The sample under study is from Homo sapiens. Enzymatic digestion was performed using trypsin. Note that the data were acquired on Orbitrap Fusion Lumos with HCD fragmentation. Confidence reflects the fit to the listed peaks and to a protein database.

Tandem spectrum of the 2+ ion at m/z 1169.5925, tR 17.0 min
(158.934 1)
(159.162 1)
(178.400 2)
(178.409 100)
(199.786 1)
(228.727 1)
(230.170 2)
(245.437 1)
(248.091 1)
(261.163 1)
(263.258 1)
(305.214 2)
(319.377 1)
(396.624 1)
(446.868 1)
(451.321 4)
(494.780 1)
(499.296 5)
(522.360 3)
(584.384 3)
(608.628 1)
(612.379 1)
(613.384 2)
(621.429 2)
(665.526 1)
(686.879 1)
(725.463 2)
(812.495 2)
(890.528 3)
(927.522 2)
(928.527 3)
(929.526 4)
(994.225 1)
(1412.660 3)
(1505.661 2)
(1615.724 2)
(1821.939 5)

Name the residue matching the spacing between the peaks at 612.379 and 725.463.
Here the gap is 113.084, a match for leucine or isoleucine (L/I) with its residue mass of 113.084.

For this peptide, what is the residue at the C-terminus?
Lysine (K)

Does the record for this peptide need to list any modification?
Yes. Modification list: a TMTpro tag on the N-terminus, carbamidomethylation on C9, carbamidomethylation on C11 and a TMTpro tag on K17.

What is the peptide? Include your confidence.
(+304.21)-GHIISDGGC(+57.02)SC(+57.02)PGDVAK(+304.21)
Probability: 99%

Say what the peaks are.
451.321: y1
522.360: y2
621.429: y3
890.528: y6
499.296: b2
612.379: b3
725.463: b4
812.495: b5
927.522: b6
584.384: a3
305.214: tag ion

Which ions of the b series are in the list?
b2, b3, b4, b5 and b6.

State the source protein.
GMP reductase 2 (GMPR2, Q9P2T1), residues 214 to 230.

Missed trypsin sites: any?
No missed cleavages.